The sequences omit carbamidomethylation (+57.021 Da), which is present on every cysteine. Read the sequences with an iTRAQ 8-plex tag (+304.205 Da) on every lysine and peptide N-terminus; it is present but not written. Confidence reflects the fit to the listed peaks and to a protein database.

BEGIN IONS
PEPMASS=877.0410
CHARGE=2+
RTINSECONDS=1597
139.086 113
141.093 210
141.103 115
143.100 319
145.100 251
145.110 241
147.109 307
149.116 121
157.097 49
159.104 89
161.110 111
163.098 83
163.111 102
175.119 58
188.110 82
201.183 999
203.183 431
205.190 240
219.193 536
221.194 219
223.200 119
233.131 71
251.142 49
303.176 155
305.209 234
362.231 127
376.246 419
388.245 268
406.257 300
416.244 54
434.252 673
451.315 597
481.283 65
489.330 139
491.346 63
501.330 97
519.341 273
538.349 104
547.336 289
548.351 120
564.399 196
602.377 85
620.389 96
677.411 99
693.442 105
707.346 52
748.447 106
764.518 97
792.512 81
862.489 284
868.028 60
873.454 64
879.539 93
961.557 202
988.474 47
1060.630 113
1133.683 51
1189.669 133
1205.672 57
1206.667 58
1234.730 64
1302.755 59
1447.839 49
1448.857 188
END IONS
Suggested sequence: TLTGANVVELK (prob. 90%)
Theoretical neutral mass: 1752.0607 Da; Matched intensity: 29%; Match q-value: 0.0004
Peaks accounted for: tag ion at 305.209 | b1 at 406.257 | y1 at 451.315 | a2 at 491.346 | b2-H2O at 501.330 | b2 at 519.341 | y2 at 564.399 | b3-H2O at 602.377 | b3 at 620.389 | b4 at 677.411 | y3 at 693.442 | b5 at 748.447 | y4 at 792.512 | b6 at 862.489 | precursor-H2O 2+ at 868.028 | b7 at 961.557 | b8 at 1060.630 | y8 at 1133.683 | b9 at 1189.669 | y9 at 1234.730 | b10 at 1302.755

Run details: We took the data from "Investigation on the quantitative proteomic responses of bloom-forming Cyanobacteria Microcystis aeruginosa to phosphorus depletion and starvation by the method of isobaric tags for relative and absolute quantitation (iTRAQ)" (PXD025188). The biological source of the sample is Microcystis aeruginosa. Digested with trypsin. MS2 spectra: HCD, acquired on Q Exactive HF.